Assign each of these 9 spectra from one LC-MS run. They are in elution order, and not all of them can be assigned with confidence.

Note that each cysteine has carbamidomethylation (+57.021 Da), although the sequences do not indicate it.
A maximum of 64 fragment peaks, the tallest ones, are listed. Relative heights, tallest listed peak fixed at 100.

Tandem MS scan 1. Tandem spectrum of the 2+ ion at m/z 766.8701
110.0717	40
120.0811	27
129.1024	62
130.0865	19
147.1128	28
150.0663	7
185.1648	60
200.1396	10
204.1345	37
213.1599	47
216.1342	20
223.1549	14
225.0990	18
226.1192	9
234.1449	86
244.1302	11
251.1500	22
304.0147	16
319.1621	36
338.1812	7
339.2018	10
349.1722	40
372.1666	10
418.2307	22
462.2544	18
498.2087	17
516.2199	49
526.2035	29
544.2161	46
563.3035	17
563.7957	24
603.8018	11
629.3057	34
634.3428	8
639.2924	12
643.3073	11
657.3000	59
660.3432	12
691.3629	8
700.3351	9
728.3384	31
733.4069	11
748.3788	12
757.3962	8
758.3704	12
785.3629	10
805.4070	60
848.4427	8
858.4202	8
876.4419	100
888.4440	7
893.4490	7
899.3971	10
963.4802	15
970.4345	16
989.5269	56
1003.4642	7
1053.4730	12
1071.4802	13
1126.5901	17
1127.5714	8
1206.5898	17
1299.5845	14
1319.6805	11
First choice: GDFSHLAGGGATLDSK
P(correct): 0.99
Modified residues: none
Residues the ladder does not order: G1-S4
What each peak is: 147.1128 y1+ | 234.1449 y2+ | 349.1722 y3+ | 462.2544 y4+ | 563.3035 y5+ | 634.3428 y6+ | 691.3629 y7+ | 748.3788 y8+ | 805.4070 y9+ | 876.4419 y10+ | 989.5269 y11+ | 1126.5901 y12+ | 563.7957 y12++ | 544.2161 b5+ | 657.3000 b6+ | 728.3384 b7+ | 785.3629 b8+ | 899.3971 b10+ | 970.4345 b11+ | 1071.4802 b12+ | 1299.5845 b14+ | 129.1024 y1-H2O+ | 130.0865 y1-NH3+ | 216.1342 y2-H2O+ | 858.4202 y10-H2O+ | 526.2035 b5-H2O+ | 639.2924 b6-H2O+ | 1053.4730 b12-H2O+ | 516.2199 a5+ | 629.3057 a6+ | 223.1549 int HL-CO | 225.0990 int SH | 251.1500 int HL | 338.1812 int SHL | 372.1666 int FSH | 110.0717 imm(H) | 120.0811 imm(F)

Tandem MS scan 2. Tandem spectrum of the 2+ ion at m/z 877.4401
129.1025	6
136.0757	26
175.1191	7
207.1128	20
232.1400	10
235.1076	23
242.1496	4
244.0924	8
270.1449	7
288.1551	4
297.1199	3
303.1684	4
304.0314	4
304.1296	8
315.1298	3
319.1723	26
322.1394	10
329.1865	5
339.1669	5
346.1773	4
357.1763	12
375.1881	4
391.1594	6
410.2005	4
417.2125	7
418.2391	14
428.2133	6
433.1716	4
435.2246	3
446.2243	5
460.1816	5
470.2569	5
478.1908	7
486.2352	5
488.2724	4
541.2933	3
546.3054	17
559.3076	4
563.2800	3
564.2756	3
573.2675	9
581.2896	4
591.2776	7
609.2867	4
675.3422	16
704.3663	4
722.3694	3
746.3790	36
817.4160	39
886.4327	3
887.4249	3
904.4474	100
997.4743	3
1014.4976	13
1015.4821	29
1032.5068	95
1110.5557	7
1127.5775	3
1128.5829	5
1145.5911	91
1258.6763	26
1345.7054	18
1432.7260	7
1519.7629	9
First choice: YASSSLLQSAAEQVSGR
P(correct): 0.99
Modified residues: none
Residues the ladder does not order: Y1-A2, E12-Q13
What each peak is: 175.1191 y1+ | 232.1400 y2+ | 319.1723 y3+ | 418.2391 y4+ | 675.3422 y6+ | 746.3790 y7+ | 817.4160 y8+ | 904.4474 y9+ | 1032.5068 y10+ | 1145.5911 y11+ | 1258.6763 y12+ | 1345.7054 y13+ | 1432.7260 y14+ | 1519.7629 y15+ | 235.1076 b2+ | 322.1394 b3+ | 609.2867 b6+ | 722.3694 b7+ | 886.4327 y9-H2O+ | 887.4249 y9-NH3+ | 1014.4976 y10-H2O+ | 1015.4821 y10-NH3+ | 1127.5775 y11-H2O+ | 304.1296 b3-H2O+ | 391.1594 b4-H2O+ | 478.1908 b5-H2O+ | 591.2776 b6-H2O+ | 704.3663 b7-H2O+ | 207.1128 a2+ | 581.2896 a6+ | 242.1496 int LQ | 270.1449 int SSL-H2O | 288.1551 int SSL | 339.1669 int EQV-H2O | 357.1763 int EQV | 375.1881 int SSSL | 428.2133 int AEQV | 136.0757 imm(Y)

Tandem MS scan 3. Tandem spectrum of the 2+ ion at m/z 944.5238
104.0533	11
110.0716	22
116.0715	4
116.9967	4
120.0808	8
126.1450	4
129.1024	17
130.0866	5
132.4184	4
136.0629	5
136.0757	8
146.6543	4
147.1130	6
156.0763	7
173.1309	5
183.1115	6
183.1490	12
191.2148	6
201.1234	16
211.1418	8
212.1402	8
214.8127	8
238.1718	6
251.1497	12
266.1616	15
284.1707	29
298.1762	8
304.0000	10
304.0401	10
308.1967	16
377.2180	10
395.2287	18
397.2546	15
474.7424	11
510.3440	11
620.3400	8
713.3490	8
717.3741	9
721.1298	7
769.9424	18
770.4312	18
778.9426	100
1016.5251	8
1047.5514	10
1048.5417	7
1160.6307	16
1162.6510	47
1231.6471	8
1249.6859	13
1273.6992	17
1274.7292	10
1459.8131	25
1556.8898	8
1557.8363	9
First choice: ISMPPLSPQEQAVILHK
P(correct): 0.99
Modified residues: none
Residues the ladder does not order: I1-S2, P5-L6, P8-V13
What each peak is: 147.1130 y1+ | 284.1707 y2+ | 397.2546 y3+ | 510.3440 y4+ | 1162.6510 y10+ | 1249.6859 y11+ | 1459.8131 y13+ | 1556.8898 y14+ | 778.9426 y14++ | 201.1234 b2+ | 129.1024 y1-H2O+ | 130.0866 y1-NH3+ | 266.1616 y2-H2O+ | 769.9424 y14-H2O++ | 770.4312 y14-NH3++ | 183.1115 b2-H2O+ | 173.1309 a2+ | 183.1490 int PL-CO | 211.1418 int PL | 251.1497 int LH | 298.1762 int PLS | 308.1967 int PPL | 395.2287 int PPLS | 620.3400 int PPLSPQ | 104.0533 imm(M) | 110.0716 imm(H)

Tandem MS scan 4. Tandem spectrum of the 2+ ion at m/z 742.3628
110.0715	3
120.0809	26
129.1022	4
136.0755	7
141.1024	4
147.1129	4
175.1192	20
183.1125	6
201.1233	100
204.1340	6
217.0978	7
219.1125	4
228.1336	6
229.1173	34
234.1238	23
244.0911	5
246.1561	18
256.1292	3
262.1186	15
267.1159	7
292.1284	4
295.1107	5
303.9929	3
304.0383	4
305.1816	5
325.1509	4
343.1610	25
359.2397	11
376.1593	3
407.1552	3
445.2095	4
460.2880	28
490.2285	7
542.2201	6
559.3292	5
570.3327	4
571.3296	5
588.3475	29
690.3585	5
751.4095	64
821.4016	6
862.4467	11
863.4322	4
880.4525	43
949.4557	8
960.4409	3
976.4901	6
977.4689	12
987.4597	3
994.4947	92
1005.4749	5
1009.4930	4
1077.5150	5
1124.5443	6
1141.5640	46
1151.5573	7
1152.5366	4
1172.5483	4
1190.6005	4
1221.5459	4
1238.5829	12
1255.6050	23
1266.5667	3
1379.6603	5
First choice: DLNFNEYQTLAR
P(correct): 0.99
Modified residues: none
Residues the ladder does not order: D1-L2
What each peak is: 175.1192 y1+ | 246.1561 y2+ | 359.2397 y3+ | 460.2880 y4+ | 588.3475 y5+ | 751.4095 y6+ | 880.4525 y7+ | 994.4947 y8+ | 1141.5640 y9+ | 1255.6050 y10+ | 229.1173 b2+ | 343.1610 b3+ | 490.2285 b4+ | 570.3327 y5-H2O+ | 862.4467 y7-H2O+ | 863.4322 y7-NH3+ | 976.4901 y8-H2O+ | 977.4689 y8-NH3+ | 1124.5443 y9-NH3+ | 325.1509 b3-H2O+ | 1221.5459 b10-NH3+ | 201.1233 a2+ | 228.1336 int LN | 234.1238 int NF-CO | 244.0911 int NE | 262.1186 int NF | 292.1284 int YQ | 376.1593 int NFN | 407.1552 int NEY | 120.0809 imm(F) | 136.0755 imm(Y)

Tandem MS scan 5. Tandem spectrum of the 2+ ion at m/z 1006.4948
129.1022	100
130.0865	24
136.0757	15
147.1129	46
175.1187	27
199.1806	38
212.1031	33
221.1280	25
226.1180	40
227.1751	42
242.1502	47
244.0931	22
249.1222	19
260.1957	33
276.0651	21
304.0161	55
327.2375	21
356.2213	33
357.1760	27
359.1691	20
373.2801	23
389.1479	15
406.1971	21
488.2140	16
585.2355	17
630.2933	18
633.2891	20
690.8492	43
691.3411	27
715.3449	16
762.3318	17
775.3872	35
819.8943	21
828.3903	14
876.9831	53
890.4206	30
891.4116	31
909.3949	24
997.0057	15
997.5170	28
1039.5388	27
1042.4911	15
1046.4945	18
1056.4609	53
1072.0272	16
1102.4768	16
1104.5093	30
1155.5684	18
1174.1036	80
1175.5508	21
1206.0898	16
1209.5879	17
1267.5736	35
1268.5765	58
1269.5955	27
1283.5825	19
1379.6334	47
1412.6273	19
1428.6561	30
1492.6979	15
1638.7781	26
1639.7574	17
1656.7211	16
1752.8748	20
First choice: LKPNFENIFFEQENDK
P(correct): 0.90
Modified residues: none
Residues the ladder does not order: L1-F5, N7-I8, Q12-D15
What each peak is: 147.1129 y1+ | 633.2891 y5+ | 762.3318 y6+ | 909.3949 y7+ | 1056.4609 y8+ | 1283.5825 y10+ | 1412.6273 y11+ | 129.1022 y1-H2O+ | 130.0865 y1-NH3+ | 1656.7211 y13-NH3+

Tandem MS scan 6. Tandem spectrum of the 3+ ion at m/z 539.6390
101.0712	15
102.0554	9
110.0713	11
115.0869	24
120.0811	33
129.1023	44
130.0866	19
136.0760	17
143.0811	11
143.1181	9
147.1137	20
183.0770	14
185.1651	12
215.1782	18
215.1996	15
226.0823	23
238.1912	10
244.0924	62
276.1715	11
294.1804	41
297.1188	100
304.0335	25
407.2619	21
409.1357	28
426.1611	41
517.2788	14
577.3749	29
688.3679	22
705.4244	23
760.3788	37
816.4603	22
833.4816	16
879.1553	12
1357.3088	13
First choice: AALESALQQQGIIFK
P(correct): 0.99
Modified residues: none
Residues the ladder does not order: L3-Q8, G11-I12
What each peak is: 147.1137 y1+ | 294.1804 y2+ | 407.2619 y3+ | 577.3749 y5+ | 705.4244 y6+ | 833.4816 y7+ | 143.0811 b2+ | 129.1023 y1-H2O+ | 130.0866 y1-NH3+ | 276.1715 y2-H2O+ | 816.4603 y7-NH3+ | 115.0869 a2+ | 101.0712 imm(Q) | 102.0554 imm(E) | 120.0811 imm(F)

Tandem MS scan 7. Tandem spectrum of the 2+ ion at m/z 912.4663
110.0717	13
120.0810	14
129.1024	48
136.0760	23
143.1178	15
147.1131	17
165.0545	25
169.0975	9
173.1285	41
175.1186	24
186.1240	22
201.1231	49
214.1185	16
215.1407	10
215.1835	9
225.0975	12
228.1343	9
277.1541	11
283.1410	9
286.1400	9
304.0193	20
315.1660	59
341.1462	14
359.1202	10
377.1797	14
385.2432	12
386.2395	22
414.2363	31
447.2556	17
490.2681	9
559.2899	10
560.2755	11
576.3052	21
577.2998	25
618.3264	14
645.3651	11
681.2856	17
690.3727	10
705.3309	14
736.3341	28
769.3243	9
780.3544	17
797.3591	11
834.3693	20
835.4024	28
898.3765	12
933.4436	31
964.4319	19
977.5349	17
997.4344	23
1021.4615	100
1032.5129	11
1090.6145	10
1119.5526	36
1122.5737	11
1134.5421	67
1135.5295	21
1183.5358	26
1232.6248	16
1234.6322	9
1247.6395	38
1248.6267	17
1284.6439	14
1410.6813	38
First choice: SLNVYIIGEVCEGSGVK
P(correct): 0.99
Modified residues: only the fixed ones
Residues the ladder does not order: S1-L2, G13-V16
What each peak is: 147.1131 y1+ | 447.2556 y5+ | 576.3052 y6+ | 736.3341 y7+ | 835.4024 y8+ | 964.4319 y9+ | 1021.4615 y10+ | 1134.5421 y11+ | 1247.6395 y12+ | 1410.6813 y13+ | 201.1231 b2+ | 315.1660 b3+ | 414.2363 b4+ | 577.2998 b5+ | 690.3727 b6+ | 1248.6267 b11+ | 129.1024 y1-H2O+ | 559.2899 b5-H2O+ | 560.2755 b5-NH3+ | 173.1285 a2+ | 386.2395 a4+ | 186.1240 int NV-CO | 214.1185 int NV | 228.1343 int LN | 277.1541 int YI | 286.1400 int GEV | 377.1797 int NVY | 490.2681 int LNVY | 136.0760 imm(Y)
Further peaks fit a co-eluting peptide: GINDELSVVEGM(ox)QFDR (2+, m/z 912.93): 175.1186 y1+ | 769.3243 y6+ | 898.3765 y7+ | 997.4344 y8+ | 1183.5358 y10+

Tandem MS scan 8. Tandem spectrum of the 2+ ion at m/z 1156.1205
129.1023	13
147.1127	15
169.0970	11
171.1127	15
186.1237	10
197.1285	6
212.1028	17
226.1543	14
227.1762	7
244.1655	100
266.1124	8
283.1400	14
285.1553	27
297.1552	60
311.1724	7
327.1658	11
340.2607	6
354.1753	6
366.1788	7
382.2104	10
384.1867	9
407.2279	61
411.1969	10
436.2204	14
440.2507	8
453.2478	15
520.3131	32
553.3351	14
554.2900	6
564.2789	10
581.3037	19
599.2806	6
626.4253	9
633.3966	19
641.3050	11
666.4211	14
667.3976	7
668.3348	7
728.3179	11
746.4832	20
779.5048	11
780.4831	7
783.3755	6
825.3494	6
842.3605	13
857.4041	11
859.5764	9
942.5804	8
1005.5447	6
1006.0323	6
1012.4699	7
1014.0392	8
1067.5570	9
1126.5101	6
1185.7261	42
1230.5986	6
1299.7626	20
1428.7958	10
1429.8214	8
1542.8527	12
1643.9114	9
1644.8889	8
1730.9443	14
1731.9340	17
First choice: VANPAQSTNENPTQILILYPK
P(correct): 0.99
Modified residues: none
Residues the ladder does not order: V1-A2, P12-I15
What each peak is: 147.1127 y1+ | 244.1655 y2+ | 407.2279 y3+ | 520.3131 y4+ | 633.3966 y5+ | 746.4832 y6+ | 1185.7261 y10+ | 1299.7626 y11+ | 1428.7958 y12+ | 1542.8527 y13+ | 1643.9114 y14+ | 1730.9443 y15+ | 1014.0392 y18++ | 171.1127 b2+ | 285.1553 b3+ | 382.2104 b4+ | 453.2478 b5+ | 581.3037 b6+ | 668.3348 b7+ | 1012.4699 b10+ | 1126.5101 b11+ | 129.1023 y1-H2O+ | 226.1543 y2-H2O+ | 436.2204 b5-NH3+ | 564.2789 b6-NH3+ | 169.0970 int PA | 212.1028 int NP | 227.1762 int IL | 283.1400 int ANP | 297.1552 int PAQ | 327.1658 int PTQ | 340.2607 int ILI | 354.1753 int ANPA | 384.1867 int PAQS | 411.1969 int NPAQ | 440.2507 int PTQI | 553.3351 int PTQIL | 599.2806 int PAQSTN | 666.4211 int PTQILI | 1731.9340 y15+ 13C

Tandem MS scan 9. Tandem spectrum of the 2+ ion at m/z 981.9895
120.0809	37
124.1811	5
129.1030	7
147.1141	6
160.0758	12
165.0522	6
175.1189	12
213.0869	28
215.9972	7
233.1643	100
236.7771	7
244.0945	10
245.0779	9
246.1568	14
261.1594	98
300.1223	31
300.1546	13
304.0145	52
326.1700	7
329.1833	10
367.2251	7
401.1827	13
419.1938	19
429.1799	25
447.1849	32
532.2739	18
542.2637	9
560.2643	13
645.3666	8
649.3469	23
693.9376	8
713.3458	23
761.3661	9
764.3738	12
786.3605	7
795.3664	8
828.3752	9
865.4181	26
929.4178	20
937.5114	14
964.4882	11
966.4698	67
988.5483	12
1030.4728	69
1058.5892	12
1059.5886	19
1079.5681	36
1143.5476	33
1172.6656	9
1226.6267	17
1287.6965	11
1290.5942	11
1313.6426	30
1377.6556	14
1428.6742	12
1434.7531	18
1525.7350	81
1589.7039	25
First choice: FILPDSFITTDFM(ox)LMR
P(correct): 0.55
Other possibilities: FILPDSFITTDFMLM(ox)R 0.45
What each peak is (first sequence): 175.1189 y1+ | 713.3458 y5+ | 828.3752 y6+ | 929.4178 y7+ | 1030.4728 y8+ | 1143.5476 y9+ | 1377.6556 y11+ | 1589.7039 y13+ | 795.3664 y13++ | 261.1594 b2+ | 649.3469 y5-CH4SO+ | 764.3738 y6-CH4SO+ | 865.4181 y7-CH4SO+ | 966.4698 y8-CH4SO+ | 1226.6267 y10-CH4SO+ | 1428.6742 y12-CH4SO+ | 1525.7350 y13-CH4SO+ | 786.3605 y13-H2O++ | 233.1643 a2+ | 326.1700 int LPD | 447.1849 int PDSF | 120.0809 imm(F)

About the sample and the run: This one is from Helicobacter cinaedi CCUG 18818 = ATCC BAA-847. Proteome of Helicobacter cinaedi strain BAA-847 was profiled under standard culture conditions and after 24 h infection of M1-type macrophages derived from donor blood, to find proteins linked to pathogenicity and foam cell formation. The sample: strain: ATCC BAA-847. enzyme=trypsin. Measured on Q Exactive HF.